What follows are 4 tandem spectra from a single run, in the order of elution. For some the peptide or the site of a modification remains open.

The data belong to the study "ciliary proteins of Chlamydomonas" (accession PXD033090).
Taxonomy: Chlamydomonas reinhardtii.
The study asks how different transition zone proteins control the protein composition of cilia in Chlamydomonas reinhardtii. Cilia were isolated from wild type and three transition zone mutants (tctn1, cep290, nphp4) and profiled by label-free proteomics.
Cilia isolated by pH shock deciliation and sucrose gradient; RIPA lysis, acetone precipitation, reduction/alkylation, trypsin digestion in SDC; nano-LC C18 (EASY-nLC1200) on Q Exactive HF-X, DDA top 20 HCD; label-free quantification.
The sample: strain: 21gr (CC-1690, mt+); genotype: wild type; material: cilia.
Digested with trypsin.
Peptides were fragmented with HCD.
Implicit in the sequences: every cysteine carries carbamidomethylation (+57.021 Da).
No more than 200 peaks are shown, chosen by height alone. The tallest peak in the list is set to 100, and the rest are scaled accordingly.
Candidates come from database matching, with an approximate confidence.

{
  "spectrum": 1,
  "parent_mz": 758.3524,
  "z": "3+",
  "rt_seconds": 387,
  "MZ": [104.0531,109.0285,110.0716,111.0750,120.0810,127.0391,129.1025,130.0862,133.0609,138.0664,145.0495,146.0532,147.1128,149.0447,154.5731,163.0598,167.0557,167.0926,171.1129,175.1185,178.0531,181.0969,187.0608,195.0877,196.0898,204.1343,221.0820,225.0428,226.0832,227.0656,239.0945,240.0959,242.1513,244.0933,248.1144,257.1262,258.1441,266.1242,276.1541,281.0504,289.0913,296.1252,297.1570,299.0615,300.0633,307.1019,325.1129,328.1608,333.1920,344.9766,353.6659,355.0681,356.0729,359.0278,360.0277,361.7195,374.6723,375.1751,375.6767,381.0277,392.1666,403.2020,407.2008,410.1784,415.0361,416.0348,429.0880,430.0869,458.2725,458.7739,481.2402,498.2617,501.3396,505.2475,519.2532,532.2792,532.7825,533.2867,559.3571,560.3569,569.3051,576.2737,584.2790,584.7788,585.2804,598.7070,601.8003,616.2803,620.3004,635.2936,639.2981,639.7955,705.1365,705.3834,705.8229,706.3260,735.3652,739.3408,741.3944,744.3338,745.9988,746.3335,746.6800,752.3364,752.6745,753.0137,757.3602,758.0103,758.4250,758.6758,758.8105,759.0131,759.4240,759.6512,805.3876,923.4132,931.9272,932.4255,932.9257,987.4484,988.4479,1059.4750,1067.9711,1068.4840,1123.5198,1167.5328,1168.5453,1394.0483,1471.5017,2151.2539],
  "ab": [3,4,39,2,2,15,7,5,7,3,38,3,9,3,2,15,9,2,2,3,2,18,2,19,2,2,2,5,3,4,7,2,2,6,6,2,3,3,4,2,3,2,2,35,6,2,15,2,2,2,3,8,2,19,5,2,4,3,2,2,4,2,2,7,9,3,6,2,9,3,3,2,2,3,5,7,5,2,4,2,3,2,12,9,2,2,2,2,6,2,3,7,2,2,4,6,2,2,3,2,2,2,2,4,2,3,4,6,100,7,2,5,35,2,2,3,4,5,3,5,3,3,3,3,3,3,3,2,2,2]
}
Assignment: HGAGSPGAAVEMGHQQHTGGGGSGK isolated at M+1, probability 0.90
Peaks accounted for:
mz,ion
104.0531,imm. M
110.0716,imm. H
111.0750,imm. H isotope
129.1025,y1-H2O+
130.0862,y1-NH3+
147.1128,y1+
167.0926,a2+
195.0877,b2+
196.0898,b2+ isotope
204.1343,y2+
242.1513,int AAV
248.1144,b3-H2O+
266.1242,b3+
297.1570,int PGAA
353.6659,b9++
392.1666,b5-H2O+
403.2020,b10++
410.1784,b5+
519.2532,y7+
620.3004,y8+
635.2936,b8+
706.3260,b9+
739.3408,y9-H2O+
752.3364,precursor-NH3+++
752.6745,precursor-NH3+++ isotope
753.0137,precursor-NH3+++ 2nd isotope
758.0103,precursor+++
805.3876,b10+
923.4132,y20-NH3++
931.9272,y20++
932.4255,y20++ isotope
932.9257,y20++ 2nd isotope
1059.4750,y24-NH3++

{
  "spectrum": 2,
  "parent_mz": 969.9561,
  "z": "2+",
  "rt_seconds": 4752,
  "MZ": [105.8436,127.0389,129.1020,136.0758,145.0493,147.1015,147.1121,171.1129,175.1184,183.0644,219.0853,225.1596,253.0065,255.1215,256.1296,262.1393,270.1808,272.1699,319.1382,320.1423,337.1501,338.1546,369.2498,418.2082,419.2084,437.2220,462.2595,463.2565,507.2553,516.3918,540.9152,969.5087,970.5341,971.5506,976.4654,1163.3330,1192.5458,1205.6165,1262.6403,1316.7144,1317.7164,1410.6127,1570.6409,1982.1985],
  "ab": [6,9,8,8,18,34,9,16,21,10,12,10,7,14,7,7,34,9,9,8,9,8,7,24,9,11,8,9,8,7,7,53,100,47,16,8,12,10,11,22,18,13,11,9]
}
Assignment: GLVVCSMENTN(+0.98)TSEQIR, probability 0.30 / GLVVCSMEN(+0.98)TNTSEQIR, probability 0.30 / GLVVCSMENTNTSEQ(+0.98)IR, probability 0.15
The site of the modification is ambiguous.
Peaks accounted for under the best match:
mz,ion
171.1129,b2+
175.1184,y1+
270.1808,b3+
369.2498,b4+
1192.5458,y10+
1410.6127,y12+
1570.6409,y13+

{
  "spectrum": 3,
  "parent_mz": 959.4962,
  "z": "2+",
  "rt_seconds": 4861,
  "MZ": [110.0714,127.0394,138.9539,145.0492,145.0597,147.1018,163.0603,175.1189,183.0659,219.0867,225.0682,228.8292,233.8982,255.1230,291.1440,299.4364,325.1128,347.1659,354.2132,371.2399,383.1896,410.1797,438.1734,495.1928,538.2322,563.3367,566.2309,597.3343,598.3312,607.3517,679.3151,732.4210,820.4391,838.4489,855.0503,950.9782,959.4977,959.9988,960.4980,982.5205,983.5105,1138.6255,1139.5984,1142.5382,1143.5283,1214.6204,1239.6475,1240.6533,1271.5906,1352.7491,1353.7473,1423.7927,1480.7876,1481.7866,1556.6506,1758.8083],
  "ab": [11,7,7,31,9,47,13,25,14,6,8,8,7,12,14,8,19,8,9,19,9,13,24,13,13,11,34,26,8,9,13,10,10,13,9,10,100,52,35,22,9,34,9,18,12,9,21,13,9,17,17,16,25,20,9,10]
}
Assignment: AGN(+0.98)GHGALTGVGSLQPEPVR, probability 0.75
Peaks accounted for:
mz,ion
110.0714,imm. H
145.0597,int GS
175.1189,y1+
354.2132,y3-NH3+
371.2399,y3+
410.1797,a5+
438.1734,b5+
495.1928,b6+
538.2322,a7+
566.2309,b7+
597.3343,y5+
679.3151,b8+
950.9782,precursor-NH3++
959.4977,precursor++
959.9988,precursor++ isotope
960.4980,precursor++ 2nd isotope
982.5205,y9+
1138.6255,y11+
1352.7491,y13+
1353.7473,y13+ isotope
1423.7927,y14+

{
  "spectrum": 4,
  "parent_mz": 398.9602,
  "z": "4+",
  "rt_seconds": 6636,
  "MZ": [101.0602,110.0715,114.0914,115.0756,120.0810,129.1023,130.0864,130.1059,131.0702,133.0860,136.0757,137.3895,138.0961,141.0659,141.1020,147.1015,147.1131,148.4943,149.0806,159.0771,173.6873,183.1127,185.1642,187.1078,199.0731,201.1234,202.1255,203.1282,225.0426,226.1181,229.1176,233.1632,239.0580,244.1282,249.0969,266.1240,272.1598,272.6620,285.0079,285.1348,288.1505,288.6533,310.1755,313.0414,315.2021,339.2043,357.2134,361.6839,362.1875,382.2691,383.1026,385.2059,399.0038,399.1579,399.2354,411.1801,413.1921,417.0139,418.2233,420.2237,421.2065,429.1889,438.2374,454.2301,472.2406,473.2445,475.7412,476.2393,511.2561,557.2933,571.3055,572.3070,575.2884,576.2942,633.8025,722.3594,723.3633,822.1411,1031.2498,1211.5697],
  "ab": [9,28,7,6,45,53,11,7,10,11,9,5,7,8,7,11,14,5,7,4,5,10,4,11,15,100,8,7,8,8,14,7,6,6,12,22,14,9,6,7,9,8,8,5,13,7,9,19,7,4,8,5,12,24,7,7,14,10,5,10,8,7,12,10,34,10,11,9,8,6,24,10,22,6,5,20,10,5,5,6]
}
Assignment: DLKDVADLFHQYK isolated at M+1, probability 0.99
Peaks accounted for:
mz,ion
110.0715,imm. H
120.0810,imm. F
129.1023,y1-H2O+
130.0864,y1-NH3+
130.1059,y1-H2O+ isotope
136.0757,imm. Y
147.1131,y1+
201.1234,a2+
202.1255,a2+ isotope
229.1176,b2+
244.1282,int KD
266.1240,int HQ
285.1348,int FH
288.1505,y4++
288.6533,y4++ isotope
310.1755,y2+
339.2043,b3-H2O+
357.2134,b3+
361.6839,y5++
362.1875,y5++ isotope
413.1921,int FHQ
418.2233,y6++
420.2237,y3-H2O+
421.2065,y3-NH3+
429.1889,int HQY
438.2374,y3+
454.2301,b4-H2O+
472.2406,b4+
473.2445,b4+ isotope
475.7412,y7++
476.2393,y7++ isotope
511.2561,y8++
571.3055,b5+
572.3070,b5+ isotope
575.2884,y4+
576.2942,y4+ isotope
722.3594,y5+
723.3633,y5+ isotope